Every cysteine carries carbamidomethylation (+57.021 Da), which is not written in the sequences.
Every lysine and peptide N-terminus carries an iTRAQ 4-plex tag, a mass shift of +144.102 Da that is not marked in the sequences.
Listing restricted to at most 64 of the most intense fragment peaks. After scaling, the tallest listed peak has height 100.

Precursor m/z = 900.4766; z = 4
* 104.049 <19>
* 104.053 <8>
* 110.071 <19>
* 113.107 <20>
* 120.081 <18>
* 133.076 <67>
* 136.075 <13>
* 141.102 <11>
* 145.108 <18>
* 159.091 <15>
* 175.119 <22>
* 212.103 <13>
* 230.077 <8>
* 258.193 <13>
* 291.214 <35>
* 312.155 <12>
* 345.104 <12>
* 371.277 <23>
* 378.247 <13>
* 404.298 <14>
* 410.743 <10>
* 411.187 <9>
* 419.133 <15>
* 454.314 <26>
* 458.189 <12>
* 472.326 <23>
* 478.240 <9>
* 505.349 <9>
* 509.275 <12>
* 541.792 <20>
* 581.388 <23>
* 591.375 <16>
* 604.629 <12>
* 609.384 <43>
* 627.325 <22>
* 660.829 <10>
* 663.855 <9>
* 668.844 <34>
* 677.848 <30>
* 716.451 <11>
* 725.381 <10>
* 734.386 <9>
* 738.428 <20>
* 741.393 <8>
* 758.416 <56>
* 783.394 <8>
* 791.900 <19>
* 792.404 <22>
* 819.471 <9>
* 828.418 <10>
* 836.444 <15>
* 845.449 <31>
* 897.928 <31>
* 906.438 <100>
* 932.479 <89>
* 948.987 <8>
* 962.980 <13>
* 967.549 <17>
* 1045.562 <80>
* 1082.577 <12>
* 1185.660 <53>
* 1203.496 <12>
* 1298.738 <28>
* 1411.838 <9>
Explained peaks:
104.053,immonium M
110.071,immonium H
120.081,immonium F
145.108,whole tag
175.119,y1
212.103,internal-PN
230.077,internal-DN
258.193,b1
345.104,internal-DND
371.277,b2
410.743,b6++
454.314,b3-H2O
458.189,internal-LDND
472.326,b3
541.792,b8++
581.388,a4
591.375,b4-H2O
609.384,b4
627.325,b10++
668.844,b11-H2O++
677.848,b11++
725.381,b12-H2O++
734.386,b12++
741.393,y7-NH3
758.416,y7
783.394,b13-NH3++
791.900,b13++
792.404,b13++ 13C
828.418,y8-NH3
845.449,y8
897.928,b15-NH3++
906.438,b15++
932.479,y9
962.980,b16++
967.549,b7
1045.562,y10
1082.577,b8
Ranked matches:
1) IITHPNFN[+0.9840]GNTLDNDIMLIKLSSPATLNSR: 90%
PTMs: deamidation on N8 | Formula: C152[13C]6H260N42[15N]2O49S | Theoretical neutral mass: 3597.9069 Da | Precursor mass error: -8.2 ppm | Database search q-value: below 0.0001 | Organism: Sus scrofa | Neutral mass: 3597.877 Da

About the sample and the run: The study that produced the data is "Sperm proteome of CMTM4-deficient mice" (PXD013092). This sample is of Mus musculus origin. Sample details: material: sperm; itraq mix: Cmtm4 knockout and wild type. Peptides were produced with trypsin as the protease. Measurements were performed with Q Exactive as the instrument.